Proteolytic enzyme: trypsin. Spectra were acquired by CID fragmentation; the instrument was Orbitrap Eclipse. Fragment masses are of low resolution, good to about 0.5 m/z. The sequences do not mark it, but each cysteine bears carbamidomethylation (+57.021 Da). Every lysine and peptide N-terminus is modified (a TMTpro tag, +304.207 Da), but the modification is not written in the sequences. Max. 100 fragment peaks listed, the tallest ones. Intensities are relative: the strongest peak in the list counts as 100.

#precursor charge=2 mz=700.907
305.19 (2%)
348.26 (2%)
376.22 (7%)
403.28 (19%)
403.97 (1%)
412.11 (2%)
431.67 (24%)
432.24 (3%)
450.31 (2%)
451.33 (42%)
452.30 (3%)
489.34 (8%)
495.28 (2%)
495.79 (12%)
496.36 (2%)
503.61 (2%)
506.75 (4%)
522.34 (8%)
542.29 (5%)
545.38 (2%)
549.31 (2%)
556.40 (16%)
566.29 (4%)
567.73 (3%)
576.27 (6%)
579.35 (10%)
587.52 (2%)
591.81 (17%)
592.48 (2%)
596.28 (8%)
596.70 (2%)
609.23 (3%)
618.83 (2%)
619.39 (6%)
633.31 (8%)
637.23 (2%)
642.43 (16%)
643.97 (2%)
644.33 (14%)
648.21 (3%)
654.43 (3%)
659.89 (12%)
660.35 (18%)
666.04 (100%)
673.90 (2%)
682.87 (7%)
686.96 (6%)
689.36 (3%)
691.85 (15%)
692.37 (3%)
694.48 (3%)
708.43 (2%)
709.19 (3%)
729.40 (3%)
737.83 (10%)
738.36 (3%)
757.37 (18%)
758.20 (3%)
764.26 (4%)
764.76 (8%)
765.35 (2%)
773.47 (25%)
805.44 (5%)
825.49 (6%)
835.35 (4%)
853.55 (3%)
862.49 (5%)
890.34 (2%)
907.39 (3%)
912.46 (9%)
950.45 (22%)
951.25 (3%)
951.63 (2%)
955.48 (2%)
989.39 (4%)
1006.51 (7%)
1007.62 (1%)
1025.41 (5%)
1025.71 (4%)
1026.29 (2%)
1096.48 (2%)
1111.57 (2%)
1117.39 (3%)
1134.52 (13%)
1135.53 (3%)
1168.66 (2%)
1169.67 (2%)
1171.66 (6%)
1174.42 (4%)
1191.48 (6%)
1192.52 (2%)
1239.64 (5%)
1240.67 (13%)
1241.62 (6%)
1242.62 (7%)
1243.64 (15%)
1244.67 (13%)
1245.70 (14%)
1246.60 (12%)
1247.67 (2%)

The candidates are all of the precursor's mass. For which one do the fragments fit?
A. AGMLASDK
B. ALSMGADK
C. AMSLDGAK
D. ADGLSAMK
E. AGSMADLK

B = ALSMGADK. Compare the matched b and y ions: 6 for A, 13 for B, 8 for C, 5 for D and 4 for E.

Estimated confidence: 0.99
Peaks accounted for:
mz,ion
451.33,y(1)+
566.29,y(2)+
694.48,y(4)+
825.49,y(5)+
912.46,y(6)+
1025.41,y(7)+
376.22,b(1)+
489.34,b(2)+
576.27,b(3)+
835.35,b(6)+
950.45,b(7)+
619.39,y(3)-H2O+
689.36,b(4)-H2O+
691.85,p-H2O++
452.30,y(1)+ isotope